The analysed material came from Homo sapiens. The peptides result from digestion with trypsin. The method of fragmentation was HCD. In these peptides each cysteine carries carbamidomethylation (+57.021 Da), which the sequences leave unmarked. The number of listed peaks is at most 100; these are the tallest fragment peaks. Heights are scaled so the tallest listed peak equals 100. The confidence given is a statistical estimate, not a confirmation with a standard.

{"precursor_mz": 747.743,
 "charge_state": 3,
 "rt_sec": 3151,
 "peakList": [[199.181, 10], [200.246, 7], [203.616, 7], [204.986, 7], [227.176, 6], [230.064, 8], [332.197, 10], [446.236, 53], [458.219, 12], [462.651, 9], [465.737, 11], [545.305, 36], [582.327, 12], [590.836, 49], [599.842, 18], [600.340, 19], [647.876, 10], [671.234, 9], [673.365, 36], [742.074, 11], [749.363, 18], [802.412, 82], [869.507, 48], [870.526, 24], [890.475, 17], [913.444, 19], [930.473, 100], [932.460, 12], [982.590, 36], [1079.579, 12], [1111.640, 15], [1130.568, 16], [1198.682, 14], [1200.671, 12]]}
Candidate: LLTEKNAVIESLQEQVNNAK, very strong
Explained intensity: 78%; Bonds covered: 11 of 19; From protein: Probable G-protein coupled receptor 156 (GPR156, Q8NFN8); Measured neutral mass: 2240.207 Da; Order taken from the database: T3-V8, N18-K20
Annotated peaks: 199.18 (a2), 227.18 (b2), 332.20 (y3), 446.24 (y4), 465.74 (y8++), 545.31 (y5), 590.84 (b11-H2O++), 599.84 (b11++), 600.34 (b11++ iso1), 647.88 (b12-NH3++), 673.37 (y6), 742.07 (precursor-NH3+++), 802.41 (y7), 869.51 (b8), 913.44 (y8-NH3), 930.47 (y8), 982.59 (b9), 1111.64 (b10), 1130.57 (y10), 1198.68 (b11)